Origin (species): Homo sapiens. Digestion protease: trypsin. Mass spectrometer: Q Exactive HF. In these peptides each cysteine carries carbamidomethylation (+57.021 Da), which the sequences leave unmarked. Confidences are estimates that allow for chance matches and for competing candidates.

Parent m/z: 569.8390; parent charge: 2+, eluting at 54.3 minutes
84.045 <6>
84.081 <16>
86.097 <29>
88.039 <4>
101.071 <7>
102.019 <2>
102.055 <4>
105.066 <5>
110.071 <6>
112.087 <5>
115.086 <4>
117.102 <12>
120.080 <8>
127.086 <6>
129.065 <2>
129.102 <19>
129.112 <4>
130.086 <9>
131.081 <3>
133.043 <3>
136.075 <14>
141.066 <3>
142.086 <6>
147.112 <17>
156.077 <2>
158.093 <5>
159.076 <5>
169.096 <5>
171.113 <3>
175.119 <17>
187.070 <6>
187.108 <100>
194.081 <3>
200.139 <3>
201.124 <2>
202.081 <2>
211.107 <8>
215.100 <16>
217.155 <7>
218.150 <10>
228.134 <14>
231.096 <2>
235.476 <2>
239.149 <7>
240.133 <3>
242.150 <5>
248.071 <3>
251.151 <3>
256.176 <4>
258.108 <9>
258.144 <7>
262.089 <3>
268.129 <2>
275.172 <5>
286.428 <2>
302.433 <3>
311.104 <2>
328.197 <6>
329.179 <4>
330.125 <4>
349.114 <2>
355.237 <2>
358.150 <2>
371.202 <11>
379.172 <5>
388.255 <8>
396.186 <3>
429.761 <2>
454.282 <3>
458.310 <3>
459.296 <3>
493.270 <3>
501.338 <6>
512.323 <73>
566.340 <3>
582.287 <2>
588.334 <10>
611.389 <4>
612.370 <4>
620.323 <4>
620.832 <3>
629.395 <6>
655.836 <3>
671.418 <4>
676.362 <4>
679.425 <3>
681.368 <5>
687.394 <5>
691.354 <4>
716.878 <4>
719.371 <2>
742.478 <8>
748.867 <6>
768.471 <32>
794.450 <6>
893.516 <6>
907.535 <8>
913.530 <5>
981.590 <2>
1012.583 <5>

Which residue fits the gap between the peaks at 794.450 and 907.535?
A difference of 113.085 is observed; it matches leucine or isoleucine (L/I), residue mass 113.084.

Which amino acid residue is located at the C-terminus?
The residue is arginine (R).

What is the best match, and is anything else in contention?
DVRPNVILGR - 0.99

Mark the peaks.
86.097 = imm. L/I; 88.039 = a1; 112.087 = imm. R-17; 129.112 = imm. R; 158.093 = y1-17; 171.113 = internal LG; 175.119 = y1; 187.108 = a2; 215.100 = b2; 256.176 = internal VR; 328.197 = y3-17; 371.202 = b3; 458.310 = y4; 512.323 = y9^2; 671.418 = y6; 681.368 = b6; 768.471 = y7; 794.450 = b7; 907.535 = b8

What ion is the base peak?
The ion a2 accounts for m/z 187.108: the first 2 residues (DV), charge 1+, minus CO.

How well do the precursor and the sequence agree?
Expected m/z 569.8382; deviation +1.4 ppm.

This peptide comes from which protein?
Desmocollin-1 (DSC1, Q08554), residues 682 to 691.

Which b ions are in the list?
b2, b3, b6, b7 and b8.